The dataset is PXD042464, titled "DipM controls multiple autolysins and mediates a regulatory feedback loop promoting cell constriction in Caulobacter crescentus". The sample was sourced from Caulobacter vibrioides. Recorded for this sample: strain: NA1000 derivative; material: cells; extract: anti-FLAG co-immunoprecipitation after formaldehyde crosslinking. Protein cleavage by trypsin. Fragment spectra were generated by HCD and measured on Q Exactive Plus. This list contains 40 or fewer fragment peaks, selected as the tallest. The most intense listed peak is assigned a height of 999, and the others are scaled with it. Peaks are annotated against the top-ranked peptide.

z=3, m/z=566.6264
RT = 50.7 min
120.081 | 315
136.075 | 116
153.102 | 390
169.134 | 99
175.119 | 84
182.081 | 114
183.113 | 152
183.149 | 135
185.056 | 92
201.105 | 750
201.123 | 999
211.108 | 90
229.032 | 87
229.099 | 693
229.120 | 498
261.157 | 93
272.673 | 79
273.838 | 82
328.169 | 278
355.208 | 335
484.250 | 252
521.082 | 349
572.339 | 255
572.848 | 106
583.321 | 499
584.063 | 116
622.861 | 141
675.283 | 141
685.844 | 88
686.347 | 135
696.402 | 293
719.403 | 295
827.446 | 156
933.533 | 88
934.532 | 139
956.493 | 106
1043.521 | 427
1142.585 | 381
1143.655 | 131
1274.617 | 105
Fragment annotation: 201.105 = internal PM-CO, 201.123 = a2, 211.108 = b2-H2O, 229.099 = internal PM, 229.120 = b2, 328.169 = internal VPM, 355.208 = y3, 484.250 = y4, 583.321 = y5, 675.283 = internal PMVSEM, 685.844 = y12^2, 686.347 = y12^2+i, 696.402 = y6, 827.446 = y7, 956.493 = y8, 1043.521 = y9, 1142.585 = y10
Proposed sequence: EVVPMVSEMIVEHAK
ID confidence: 0.99
Alternatives: none in contention
Molecular formula: C74H124N18O23S2
Monoisotopic mass: 1696.8528 Da
Mass error: +2.7 ppm
Explained intensity: 63%
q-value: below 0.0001
Species: Caulobacter vibrioides
Observed mass: 1696.857 Da